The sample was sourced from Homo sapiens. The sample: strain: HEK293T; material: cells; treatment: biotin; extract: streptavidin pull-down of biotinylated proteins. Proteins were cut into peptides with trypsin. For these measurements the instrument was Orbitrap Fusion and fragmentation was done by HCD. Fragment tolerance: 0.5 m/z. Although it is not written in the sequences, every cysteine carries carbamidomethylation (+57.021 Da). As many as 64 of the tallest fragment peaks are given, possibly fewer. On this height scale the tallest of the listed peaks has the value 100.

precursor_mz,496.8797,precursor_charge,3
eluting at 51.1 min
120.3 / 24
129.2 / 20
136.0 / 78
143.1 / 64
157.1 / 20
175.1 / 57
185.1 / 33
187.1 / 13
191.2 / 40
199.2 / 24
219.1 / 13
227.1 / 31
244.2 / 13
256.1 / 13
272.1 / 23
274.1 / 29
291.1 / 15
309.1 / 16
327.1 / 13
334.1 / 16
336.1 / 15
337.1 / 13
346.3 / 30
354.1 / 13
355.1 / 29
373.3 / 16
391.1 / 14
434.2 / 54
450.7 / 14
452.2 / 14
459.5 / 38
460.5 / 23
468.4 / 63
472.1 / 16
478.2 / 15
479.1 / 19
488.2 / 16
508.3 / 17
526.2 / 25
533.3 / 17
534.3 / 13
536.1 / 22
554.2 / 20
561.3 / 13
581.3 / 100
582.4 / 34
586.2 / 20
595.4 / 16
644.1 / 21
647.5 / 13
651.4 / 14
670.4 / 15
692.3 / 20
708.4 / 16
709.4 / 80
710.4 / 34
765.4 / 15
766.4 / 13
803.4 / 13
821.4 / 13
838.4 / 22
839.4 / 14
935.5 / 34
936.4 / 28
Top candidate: SMDGYPEQFCVR (0.99)
PTMs: only the fixed ones | Elemental formula: C63H93N17O21S2 | Error: -0.0 ppm | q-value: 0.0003 | From protein: Leucine-rich repeat-containing protein 7 (LRRC7, Q96NW7) | Position in protein: 1439-1450 | Observed mass: 1487.617 Da
What each peak is:
136.0  imm. Y
157.1  y(1)-H2O
175.1  y(1)
191.2  a(2)
219.1  b(2)
274.1  y(2)
291.1  y(4)²⁺
334.1  b(3)
434.2  y(3)
468.4  y(7)²⁺
526.2  a(5)
536.1  b(5)-H2O
554.2  b(5)
581.3  y(4)
582.4  y(4)+i
692.3  y(5)-NH3 or y(11)-H2O²⁺
709.4  y(5)
710.4  y(5)+i
821.4  y(6)-NH3
838.4  y(6)
839.4  y(6)+i
935.5  y(7)